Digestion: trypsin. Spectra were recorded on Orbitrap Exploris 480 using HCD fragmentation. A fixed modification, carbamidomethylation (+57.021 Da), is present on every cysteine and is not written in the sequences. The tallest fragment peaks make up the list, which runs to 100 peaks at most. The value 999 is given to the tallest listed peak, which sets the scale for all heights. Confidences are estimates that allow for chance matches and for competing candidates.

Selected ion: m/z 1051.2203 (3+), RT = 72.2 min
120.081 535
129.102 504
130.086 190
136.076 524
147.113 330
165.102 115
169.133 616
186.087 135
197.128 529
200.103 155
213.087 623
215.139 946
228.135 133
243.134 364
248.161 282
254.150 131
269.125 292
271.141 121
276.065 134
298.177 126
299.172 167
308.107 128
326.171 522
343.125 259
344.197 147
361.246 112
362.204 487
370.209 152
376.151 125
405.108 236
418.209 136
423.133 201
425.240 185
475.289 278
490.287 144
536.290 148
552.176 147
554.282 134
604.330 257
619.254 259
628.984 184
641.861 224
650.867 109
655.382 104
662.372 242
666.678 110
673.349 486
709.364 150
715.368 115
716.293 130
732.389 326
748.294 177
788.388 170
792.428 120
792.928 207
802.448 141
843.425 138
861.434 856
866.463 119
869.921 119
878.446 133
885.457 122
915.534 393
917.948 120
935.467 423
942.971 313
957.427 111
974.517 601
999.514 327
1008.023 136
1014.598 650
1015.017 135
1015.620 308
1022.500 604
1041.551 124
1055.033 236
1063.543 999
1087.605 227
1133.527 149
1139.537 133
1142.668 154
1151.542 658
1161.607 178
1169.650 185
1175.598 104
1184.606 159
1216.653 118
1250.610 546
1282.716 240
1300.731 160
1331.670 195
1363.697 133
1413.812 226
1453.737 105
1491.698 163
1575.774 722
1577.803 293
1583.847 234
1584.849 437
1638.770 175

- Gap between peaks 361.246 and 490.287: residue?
  Gap 129.041: glutamate (E), residue mass 129.043.

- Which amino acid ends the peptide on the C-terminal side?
  Lysine (K).

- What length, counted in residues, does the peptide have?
  Number of residues: 29.

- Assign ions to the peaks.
  147.113 [y(1)+], 361.246 [y(3)+], 490.287 [y(4)+], 662.372 [y(6)+], 878.446 [y(8)+], 935.467 [y(9)+], 1022.500 [y(10)+], 1151.542 [y(11)+], 1250.610 [y(12)+], 1363.697 [y(13)+], 1575.774 [y(15)+], 788.388 [y(15)++], 869.921 [y(16)++], 1175.598 [y(22)++], 655.382 [b(6)+], 802.448 [b(7)+], 915.534 [b(8)+], 1014.598 [b(9)+], 1300.731 [b(12)+], 650.867 [b(12)++], 1413.812 [b(13)+], 129.102 [y(1)-H2O+], 130.086 [y(1)-NH3+], 1133.527 [y(11)-H2O+], 673.349 [y(13)-H2O++], 917.948 [y(17)-NH3++], 1282.716 [b(12)-H2O+], 641.861 [b(12)-H2O++], 299.172 [internal-LGQ], 326.171 [internal-PDI], 376.151 [internal-YPD], 425.240 [internal-PDIV], 554.282 [internal-PDIVE], 120.081 [imm F], 136.076 [imm Y]

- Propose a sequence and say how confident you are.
  KLGQIDFLVQGTLYPDIVESGTDTAETIK
Confidence: 0.99
Lower-ranked matches: n/a
Looks chimeric with: ELPPPMLHPGTLKPCTIEDLQPVFCDELIEQELNTK [z=4] - 243.134 [b(2)+], 248.161 [y(2)+], 362.204 [y(3)+], 475.289 [y(4)+], 604.330 [y(5)+], 732.389 [y(6)+], 861.434 [y(7)+], 974.517 [y(8)+], 1087.605 [y(9)+], 1331.670 [y(11)+], 1491.698 [y(12)+], 1638.770 [y(13)+]